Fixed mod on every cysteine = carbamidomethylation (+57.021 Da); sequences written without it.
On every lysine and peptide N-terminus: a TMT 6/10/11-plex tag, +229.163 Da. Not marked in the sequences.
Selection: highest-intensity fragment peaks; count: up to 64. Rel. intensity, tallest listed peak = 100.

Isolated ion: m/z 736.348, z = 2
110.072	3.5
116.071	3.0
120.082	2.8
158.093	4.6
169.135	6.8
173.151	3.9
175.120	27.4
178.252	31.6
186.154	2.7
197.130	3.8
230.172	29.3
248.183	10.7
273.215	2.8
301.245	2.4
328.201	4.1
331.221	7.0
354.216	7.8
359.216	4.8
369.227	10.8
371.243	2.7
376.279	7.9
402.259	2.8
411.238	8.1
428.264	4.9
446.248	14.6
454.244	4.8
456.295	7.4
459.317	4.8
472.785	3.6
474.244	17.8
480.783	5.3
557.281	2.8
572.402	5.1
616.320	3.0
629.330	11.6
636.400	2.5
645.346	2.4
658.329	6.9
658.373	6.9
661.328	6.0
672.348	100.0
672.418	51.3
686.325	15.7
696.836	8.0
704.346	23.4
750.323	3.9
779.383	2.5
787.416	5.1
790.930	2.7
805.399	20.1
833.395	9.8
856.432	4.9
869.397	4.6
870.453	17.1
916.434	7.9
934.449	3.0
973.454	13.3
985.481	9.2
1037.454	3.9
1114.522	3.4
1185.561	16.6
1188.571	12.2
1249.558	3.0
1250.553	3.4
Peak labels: 175.120 = y1, 371.243 = y3, 428.264 = y4, 359.216 = b1, 474.244 = b2, 750.323 = b4, 158.093 = y1-NH3, 354.216 = y3-NH3, 411.238 = y4-NH3, 658.373 = y6-CH4SO, 787.416 = y7-CH4SO, 934.449 = y8-CH4SO, 557.281 = b3-CH4SO, 686.325 = b4-CH4SO, 833.395 = b5-CH4SO, 1037.454 = b7-CH4SO, 331.221 = a1, 446.248 = a2, 704.346 = precursor-CH4SO++, 120.082 = immonium F, 230.172 = intact tag
Candidates: {"EDM(+15.99)EFM(+15.99)GPVR": "secure"}
Chemical formula: C59[13C]4H99N14[15N]O21S2
Share of listed intensity explained: 32%
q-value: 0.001
Order not fixed by the main ion series: M3-E4, F5-M6, P8-V9

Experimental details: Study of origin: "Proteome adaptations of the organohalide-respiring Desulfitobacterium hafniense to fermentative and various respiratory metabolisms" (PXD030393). The sample was taken from Desulfitobacterium hafniense DCB-2. Recorded for this sample: strain: DCB-2; material: cells; extract: OFF-Gel peptide fraction; fraction: 01. Enzymatic digestion was performed using trypsin. Fragmentation by HCD; spectra measured on Orbitrap Fusion Lumos.